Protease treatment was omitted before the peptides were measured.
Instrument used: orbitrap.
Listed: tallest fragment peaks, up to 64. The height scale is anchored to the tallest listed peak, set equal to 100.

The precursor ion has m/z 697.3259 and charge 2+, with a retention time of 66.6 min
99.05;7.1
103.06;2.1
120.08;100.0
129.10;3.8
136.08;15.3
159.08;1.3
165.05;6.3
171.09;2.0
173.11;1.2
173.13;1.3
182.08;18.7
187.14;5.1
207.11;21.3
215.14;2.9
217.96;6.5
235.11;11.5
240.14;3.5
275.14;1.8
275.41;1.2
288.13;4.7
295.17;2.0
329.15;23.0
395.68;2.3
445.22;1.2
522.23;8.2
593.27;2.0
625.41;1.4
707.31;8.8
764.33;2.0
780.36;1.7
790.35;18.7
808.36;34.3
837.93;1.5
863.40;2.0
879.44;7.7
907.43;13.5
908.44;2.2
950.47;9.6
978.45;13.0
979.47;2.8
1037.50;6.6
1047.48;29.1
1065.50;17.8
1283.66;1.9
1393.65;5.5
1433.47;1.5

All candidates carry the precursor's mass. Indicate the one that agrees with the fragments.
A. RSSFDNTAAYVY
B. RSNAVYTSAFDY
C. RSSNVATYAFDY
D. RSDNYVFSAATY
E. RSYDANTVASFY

It is E, RSYDANTVASFY. Matched ions (b and y): 4 for A, 3 for B, 4 for C, 1 for D and 8 for E.

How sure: high, 99%
Identified fragments: 182.08 (y1), 329.15 (y2), 522.23 (b4), 593.27 (b5), 707.31 (b6), 808.36 (b7), 907.43 (b8), 1065.50 (b10), 790.35 (b7-18), 395.68 (b7-18(2+)), 445.22 (b8-18(2+)), 1047.48 (b10-18), 780.36 (a7), 879.44 (a8), 1037.50 (a10), 159.08 (int. AS), 207.11 (int. SF-28), 235.11 (int. SF), 120.08 (immonium F), 136.08 (immonium Y)